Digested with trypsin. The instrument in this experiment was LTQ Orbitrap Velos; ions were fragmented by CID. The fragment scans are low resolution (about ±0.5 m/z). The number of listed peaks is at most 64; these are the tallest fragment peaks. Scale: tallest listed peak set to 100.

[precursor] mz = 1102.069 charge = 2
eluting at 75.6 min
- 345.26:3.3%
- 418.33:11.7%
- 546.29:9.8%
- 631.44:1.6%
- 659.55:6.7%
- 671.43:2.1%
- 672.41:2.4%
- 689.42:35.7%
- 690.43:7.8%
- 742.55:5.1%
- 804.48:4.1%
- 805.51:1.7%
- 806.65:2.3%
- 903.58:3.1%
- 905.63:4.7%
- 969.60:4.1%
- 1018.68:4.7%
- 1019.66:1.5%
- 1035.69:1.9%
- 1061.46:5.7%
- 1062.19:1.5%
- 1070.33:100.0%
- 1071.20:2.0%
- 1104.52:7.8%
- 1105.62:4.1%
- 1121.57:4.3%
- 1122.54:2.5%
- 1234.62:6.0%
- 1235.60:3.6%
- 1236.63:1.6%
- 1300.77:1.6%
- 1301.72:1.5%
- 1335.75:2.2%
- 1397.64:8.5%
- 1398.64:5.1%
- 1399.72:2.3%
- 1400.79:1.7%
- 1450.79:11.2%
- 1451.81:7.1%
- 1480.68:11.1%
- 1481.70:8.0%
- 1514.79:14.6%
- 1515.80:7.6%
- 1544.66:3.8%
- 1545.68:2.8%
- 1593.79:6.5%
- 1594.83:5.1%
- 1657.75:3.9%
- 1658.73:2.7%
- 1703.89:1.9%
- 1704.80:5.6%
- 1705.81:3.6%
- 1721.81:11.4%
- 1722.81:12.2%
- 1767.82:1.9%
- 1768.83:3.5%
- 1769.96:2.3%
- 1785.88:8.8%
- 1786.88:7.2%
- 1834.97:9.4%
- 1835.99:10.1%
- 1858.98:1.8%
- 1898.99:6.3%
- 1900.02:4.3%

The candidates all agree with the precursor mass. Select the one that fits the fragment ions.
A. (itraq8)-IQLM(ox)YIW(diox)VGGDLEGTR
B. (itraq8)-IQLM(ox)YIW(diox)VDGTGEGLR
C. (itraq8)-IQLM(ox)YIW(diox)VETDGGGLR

Best fit: B

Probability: 90%
Identified fragments:
345.26: y3
418.33: b1
546.29: b2
631.44: a3
659.55: b3
671.43: y7-H2O
672.41: y7-NH3
689.42: y7
690.43: y7 iso1
804.48: y8
805.51: y8 iso1
806.65: b4
903.58: y9
969.60: b5
1104.52: y10-NH3
1105.62: y10-NH3 iso1
1121.57: y10
1122.54: y10 iso1
1234.62: y11
1235.60: y11 iso1
1300.77: b7
1301.72: b7 iso1
1397.64: y12
1398.64: y12 iso1
1514.79: b9
1515.80: b9 iso1
1544.66: y13
1545.68: y13 iso1
1657.75: y14
1658.73: y14 iso1
1767.82: y15-H2O
1768.83: y15-NH3
1769.96: y15-NH3 iso1
1785.88: y15
1786.88: y15 iso1
1858.98: b13
1898.99: b14-NH3
1900.02: b14-NH3 iso1